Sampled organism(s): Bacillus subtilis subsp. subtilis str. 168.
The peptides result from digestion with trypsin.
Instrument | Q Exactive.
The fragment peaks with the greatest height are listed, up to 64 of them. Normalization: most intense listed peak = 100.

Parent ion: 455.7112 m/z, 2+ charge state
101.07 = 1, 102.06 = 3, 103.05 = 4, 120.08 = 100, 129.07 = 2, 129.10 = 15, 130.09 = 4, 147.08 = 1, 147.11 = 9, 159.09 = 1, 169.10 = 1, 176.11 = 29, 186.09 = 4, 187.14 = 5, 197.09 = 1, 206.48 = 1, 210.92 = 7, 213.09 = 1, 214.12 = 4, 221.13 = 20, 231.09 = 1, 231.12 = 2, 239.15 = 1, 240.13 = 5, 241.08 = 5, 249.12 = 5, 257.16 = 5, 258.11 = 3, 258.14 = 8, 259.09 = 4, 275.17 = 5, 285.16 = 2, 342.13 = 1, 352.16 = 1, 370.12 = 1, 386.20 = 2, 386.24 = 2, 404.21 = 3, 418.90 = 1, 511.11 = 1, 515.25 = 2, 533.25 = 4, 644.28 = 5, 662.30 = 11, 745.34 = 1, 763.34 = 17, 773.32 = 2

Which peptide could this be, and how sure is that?
FTEEEQK
Probability correct: 0.99

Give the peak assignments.
120.08: immonium F
221.13: a2
763.34: y6
129.10: y1-H2O
662.30: y5
147.11: y1
258.14: y2-NH3
275.17: y2
249.12: b2
644.28: y5-H2O
241.08: internal EE-H2O
257.16: y2-H2O
130.09: y1-NH3
533.25: y4
259.09: internal EE
404.21: y3
102.06: immonium E
258.11: internal EQ
231.12: b2-H2O
515.25: y4-H2O
101.07: immonium Q
745.34: y6-H2O

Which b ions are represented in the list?
b2.

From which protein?
Uncharacterized protein YkzF (ykzF, O31697), residues 10 to 16.

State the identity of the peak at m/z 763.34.
The annotation at m/z 763.34 is y6, which stands for the last 6 residues (TEEEQK), charge 1+.